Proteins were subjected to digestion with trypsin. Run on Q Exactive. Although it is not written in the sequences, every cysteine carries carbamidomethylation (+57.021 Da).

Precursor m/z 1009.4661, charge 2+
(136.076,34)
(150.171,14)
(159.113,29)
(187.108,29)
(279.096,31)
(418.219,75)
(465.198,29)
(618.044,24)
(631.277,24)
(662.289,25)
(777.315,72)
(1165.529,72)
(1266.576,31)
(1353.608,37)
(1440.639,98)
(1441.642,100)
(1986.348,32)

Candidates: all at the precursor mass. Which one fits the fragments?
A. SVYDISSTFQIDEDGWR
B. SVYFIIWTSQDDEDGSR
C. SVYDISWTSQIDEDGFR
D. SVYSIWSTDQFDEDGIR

Answer: A
How many b and y ions does each candidate match? 9 for A, 1 for B, 4 for C and 1 for D.

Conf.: 90%
Annotation:
mz,ion
418.219,y3
662.289,y5
777.315,y6
1165.529,y9
1266.576,y10
1353.608,y11
1440.639,y12
187.108,b2
465.198,b4
159.113,a2
279.096,int YD
136.076,Y immonium
1441.642,y12 isotope